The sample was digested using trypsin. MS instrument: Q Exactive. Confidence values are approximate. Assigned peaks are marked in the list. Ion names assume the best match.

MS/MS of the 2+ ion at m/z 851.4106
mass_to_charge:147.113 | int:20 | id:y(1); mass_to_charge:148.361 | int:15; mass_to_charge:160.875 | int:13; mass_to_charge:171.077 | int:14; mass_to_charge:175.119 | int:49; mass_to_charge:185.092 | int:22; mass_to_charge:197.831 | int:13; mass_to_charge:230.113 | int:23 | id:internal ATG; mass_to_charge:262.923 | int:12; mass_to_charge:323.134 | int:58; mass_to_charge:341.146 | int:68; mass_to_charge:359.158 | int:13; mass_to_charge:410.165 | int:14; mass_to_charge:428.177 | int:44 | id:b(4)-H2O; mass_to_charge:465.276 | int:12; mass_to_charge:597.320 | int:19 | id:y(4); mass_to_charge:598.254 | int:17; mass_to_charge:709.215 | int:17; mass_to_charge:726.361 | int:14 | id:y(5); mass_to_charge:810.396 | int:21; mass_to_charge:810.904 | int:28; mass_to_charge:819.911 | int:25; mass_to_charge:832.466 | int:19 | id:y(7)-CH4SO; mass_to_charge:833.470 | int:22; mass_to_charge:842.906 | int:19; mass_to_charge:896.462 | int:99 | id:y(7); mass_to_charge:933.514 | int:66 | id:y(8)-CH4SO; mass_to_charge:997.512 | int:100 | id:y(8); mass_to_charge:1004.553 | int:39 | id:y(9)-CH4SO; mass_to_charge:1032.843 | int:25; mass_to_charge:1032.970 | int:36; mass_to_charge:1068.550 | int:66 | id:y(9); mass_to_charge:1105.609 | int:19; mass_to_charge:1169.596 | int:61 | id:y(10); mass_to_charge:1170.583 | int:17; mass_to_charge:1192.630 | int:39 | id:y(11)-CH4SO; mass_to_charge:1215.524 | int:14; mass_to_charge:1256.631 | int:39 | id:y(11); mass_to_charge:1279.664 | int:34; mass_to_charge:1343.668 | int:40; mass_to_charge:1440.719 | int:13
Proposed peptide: DTQTSTATGIEM[+15.9949]FRK (confident)
Molecular formula: C70H116N20O27S | Theoretical neutral mass: 1700.8039 Da | Error: +1.6 ppm | Share of listed intensity explained: 50% | Backbone bonds with an ion: 8 of 14 | Precursor neutral mass: 1700.807 Da | Order not fixed by the main ion series: D1-T4, G9-I10, M12-R14